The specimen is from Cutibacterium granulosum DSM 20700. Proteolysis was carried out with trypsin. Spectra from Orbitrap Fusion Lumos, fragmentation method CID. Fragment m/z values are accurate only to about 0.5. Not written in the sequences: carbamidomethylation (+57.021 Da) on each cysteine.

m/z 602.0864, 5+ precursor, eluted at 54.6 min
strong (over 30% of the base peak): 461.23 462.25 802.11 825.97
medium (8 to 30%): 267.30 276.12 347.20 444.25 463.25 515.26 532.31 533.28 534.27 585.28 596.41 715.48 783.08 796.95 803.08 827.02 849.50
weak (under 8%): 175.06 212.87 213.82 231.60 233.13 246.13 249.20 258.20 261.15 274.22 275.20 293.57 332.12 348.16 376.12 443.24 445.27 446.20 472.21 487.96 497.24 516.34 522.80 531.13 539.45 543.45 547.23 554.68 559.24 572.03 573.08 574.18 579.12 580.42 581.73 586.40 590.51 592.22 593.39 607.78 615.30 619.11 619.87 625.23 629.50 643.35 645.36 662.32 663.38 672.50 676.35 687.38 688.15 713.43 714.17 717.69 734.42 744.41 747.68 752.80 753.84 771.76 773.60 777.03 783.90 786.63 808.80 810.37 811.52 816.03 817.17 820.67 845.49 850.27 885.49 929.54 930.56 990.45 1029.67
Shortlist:
1. FLTTAHDRYPN[Deamidated]AMIHWEDFGAANATR (possible)
2. FLTTAHDRYPNAMIHWEDFGAAN[Deamidated]ATR (unlikely)
Fragment matches, assuming the first:
175.06,y1 +R
276.12,y2 +T
347.20,y3 +A
461.23,y4 +N
532.31,y5 +A
261.15,b2 +FL
783.08,b19+++
802.11,b20+++ +G
825.97,b21+++ +A
849.50,b22+++ +A
443.24,y4-H2O
444.25,y4-NH3
515.26,y5-NH3
585.28,y6-H2O
233.13,a2
586.40,y6-H2O iso1